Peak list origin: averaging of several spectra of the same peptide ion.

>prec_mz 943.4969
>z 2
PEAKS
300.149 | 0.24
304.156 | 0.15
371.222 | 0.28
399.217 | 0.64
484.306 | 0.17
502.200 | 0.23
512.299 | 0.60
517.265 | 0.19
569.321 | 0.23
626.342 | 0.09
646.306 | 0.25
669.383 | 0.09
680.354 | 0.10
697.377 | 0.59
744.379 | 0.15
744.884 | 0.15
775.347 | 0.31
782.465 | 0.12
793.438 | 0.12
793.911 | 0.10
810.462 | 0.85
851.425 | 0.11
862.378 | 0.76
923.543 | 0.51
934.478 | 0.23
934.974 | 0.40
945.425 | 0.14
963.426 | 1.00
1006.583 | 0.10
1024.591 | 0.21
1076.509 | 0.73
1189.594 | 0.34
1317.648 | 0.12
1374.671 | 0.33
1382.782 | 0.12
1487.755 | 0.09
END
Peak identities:
| m/z | ion |
|---|---|
| 963.43 | y8 |
| 810.46 | b8 |
| 862.38 | y7 |
| 1076.51 | y9 |
| 399.22 | b4 |
| 512.30 | b5 |
| 697.38 | b7 |
| 923.54 | b9 |
| 934.97 | precursor-17(2+) |
| 1189.59 | y10 |
| 1374.67 | y12 |
| 775.35 | y6 |
| 371.22 | a4 |
| 646.31 | y5 |
| 300.15 | b3 |
| 569.32 | b6 |
| 934.48 | precursor-18(2+) |
| 1024.59 | b10 |
| 517.27 | y4 |
| 484.31 | a5 |
| 744.88 | y13(2+)+i |
| 304.16 | y2 |
| 744.38 | y13(2+) |
| 782.47 | a8 |
| 1317.65 | y11 |
| 793.44 | b8-17 |
| 851.43 | y15(2+) |
| 793.91 | y14(2+) |
| 680.35 | b7-17 |
| 1006.58 | b10-18 |
| 669.38 | a7 |
| 1487.76 | y13 |
Suggested sequence: IADVLGQLLTSEENVER (confidence 99%)
Chemical formula: C80H136N22O30
Calculated monoisotopic mass: 1884.9793 Da
Explained intensity: 95%
Order not shown by the fragments: I1-A2, N14-V15, E16-R17

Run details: The specimen is from Zea mays. MS/MS fragmentation: CID.